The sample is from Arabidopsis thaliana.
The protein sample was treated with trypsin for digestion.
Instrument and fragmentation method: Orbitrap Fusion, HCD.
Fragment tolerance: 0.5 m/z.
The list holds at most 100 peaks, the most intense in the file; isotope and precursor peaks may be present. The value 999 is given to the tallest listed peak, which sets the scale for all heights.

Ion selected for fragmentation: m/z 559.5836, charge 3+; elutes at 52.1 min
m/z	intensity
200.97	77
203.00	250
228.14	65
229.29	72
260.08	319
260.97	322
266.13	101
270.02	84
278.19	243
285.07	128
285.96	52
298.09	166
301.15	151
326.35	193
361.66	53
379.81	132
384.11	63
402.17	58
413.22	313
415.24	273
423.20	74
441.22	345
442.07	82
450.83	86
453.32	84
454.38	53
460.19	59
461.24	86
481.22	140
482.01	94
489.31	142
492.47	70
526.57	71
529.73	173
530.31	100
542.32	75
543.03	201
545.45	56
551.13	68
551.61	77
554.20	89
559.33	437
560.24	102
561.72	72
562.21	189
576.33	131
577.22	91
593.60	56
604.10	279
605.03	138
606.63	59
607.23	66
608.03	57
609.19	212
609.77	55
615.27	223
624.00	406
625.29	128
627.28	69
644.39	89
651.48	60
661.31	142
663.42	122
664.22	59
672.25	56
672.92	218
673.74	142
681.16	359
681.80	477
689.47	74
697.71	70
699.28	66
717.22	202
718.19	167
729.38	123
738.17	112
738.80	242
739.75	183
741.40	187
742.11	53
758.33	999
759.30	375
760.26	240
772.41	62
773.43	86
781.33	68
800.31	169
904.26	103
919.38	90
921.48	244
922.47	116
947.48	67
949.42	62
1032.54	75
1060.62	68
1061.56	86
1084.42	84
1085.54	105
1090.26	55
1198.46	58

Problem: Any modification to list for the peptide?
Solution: No, nothing to report.

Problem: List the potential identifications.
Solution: DSIDSTHYPVFHQM (confidence 99%)

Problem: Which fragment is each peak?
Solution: 758.33 y6+; 624.00 y10++; 759.30 y6+ isotope; 681.16 y11++; 260.08 y2-H2O+; 413.22 b4-H2O+; 415.24 y3+; 203.00 b2+; 921.48 y7+; 278.19 y2+; 562.21 y4+; 529.73 y8++; 661.31 y5+; 379.81 y6++; 922.47 y7+ isotope; 919.38 b8+; 461.24 y7++; 781.33 y13++; 772.41 y13-H2O++; 460.19 b8++